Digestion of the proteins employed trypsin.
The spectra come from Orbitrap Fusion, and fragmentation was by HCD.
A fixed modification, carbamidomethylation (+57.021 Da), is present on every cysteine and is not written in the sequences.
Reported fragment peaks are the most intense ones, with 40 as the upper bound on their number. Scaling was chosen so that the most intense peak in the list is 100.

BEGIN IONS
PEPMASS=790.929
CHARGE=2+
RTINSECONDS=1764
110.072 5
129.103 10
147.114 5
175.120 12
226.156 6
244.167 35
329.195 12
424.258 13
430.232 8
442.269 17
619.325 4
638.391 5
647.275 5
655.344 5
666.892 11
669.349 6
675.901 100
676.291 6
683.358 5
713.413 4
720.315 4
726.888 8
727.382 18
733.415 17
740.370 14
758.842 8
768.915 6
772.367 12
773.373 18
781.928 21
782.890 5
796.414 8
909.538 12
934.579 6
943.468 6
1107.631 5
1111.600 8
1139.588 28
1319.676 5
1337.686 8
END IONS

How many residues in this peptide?
It contains 14 residues.

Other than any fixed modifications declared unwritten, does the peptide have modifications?
No, none.

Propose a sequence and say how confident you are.
DDPYRPAKPVPTPK
ID confidence: 99%

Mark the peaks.
129.103 y1-H2O+, 147.114 y1+, 226.156 y2-H2O+, 244.167 y2+, 424.258 y4-H2O+, 442.269 y4+, 638.391 y6+, 647.275 b5+, 666.892 y12-H2O++, 669.349 b12++, 675.901 y12++, 713.413 internal-PYRPAK, 733.415 y13++, 781.928 precursor-H2O++, 934.579 y9+, 943.468 b8+, 1111.600 a10+, 1139.588 b10+, 1319.676 b12-H2O+, 1337.686 b12+

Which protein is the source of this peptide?
Serine/threonine-protein kinase RIO3 (RIOK3, O14730), residues 139 to 152.

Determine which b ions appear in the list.
b5, b8, b10 and b12.

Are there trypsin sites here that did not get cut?
None present.